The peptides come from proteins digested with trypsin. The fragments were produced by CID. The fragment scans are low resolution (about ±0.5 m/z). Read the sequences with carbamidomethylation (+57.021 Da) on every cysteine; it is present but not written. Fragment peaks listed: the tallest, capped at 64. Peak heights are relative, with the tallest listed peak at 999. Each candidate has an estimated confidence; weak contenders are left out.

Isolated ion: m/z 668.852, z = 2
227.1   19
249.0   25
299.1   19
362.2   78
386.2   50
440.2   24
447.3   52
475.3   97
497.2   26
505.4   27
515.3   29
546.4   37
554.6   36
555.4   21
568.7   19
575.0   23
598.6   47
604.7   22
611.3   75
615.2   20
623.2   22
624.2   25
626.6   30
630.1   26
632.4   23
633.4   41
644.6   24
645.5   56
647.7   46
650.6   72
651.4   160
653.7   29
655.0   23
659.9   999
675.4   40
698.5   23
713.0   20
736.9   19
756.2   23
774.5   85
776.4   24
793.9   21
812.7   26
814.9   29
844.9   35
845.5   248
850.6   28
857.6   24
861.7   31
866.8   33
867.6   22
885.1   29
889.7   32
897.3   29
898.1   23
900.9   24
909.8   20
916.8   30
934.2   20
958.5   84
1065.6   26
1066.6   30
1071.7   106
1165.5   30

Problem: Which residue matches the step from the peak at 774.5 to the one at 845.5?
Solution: Observed 71.0, residue mass 71.0, matched to alanine (A).

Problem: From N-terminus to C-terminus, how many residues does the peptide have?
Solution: It has 11 residues.

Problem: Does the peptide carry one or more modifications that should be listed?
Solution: Yes, record a heavy SILAC label on K11.

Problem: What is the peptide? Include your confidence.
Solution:
1) QHLIAEFDEVK[+8.0142], probability 0.99

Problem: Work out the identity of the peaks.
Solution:
m/z 362.2: b3-NH3
m/z 475.3: b4-NH3
m/z 546.4: b5-NH3
m/z 645.5: y5
m/z 659.9: prec-H2O²⁺
m/z 675.4: b6-NH3
m/z 774.5: y6
m/z 845.5: y7
m/z 958.5: y8
m/z 1065.6: b9-H2O
m/z 1066.6: b9-NH3
m/z 1071.7: y9
m/z 1165.5: b10-NH3

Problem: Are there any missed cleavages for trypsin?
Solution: Missed cleavages: none.